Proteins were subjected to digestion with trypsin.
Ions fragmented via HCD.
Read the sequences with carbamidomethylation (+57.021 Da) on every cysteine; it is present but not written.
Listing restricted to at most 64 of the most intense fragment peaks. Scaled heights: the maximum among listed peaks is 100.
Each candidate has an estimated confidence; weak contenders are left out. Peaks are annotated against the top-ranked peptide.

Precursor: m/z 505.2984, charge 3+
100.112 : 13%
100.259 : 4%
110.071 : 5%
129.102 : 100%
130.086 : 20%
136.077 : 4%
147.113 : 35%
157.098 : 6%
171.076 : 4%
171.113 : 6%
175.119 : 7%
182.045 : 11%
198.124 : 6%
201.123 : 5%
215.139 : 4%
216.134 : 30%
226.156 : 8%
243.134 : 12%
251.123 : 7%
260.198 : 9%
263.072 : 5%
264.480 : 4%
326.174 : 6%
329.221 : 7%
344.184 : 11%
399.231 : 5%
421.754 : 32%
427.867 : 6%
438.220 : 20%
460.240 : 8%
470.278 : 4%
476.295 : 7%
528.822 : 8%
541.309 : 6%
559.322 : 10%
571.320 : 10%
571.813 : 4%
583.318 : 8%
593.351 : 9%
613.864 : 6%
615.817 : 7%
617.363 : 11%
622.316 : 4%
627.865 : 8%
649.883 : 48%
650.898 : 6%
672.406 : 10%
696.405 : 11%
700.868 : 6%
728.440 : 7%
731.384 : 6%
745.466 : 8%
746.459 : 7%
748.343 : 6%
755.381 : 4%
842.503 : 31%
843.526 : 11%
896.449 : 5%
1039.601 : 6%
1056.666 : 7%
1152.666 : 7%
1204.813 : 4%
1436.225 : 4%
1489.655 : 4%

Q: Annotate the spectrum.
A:
- y1-H2O, 129.10
- y11 2+, 649.88
- y1, 147.11
- y7 2+, 421.75
- y7, 842.50
- b2, 216.13
- y1-NH3, 130.09
- int(LET), 344.18
- y5, 617.36
- b5, 559.32
- b6, 672.41
- b10 2+, 571.32
- y2, 260.20
- y10 2+, 593.35
- b11 2+, 627.87
- y9 2+, 528.82
- b3, 329.22
- int(LET-H2O), 326.17
- b2-H2O, 198.12
- b5-H2O, 541.31
- y9-NH3, 1039.60

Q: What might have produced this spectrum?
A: SKLETLPKEDLIK
ID confidence: near certain, 99%
Alternative assignments: -

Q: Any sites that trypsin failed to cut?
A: The missed-cleavage count is 2, with no cut after K2 and K8.

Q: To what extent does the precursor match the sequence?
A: Since the calculated m/z is 505.2994, the error works out to -1.9 ppm.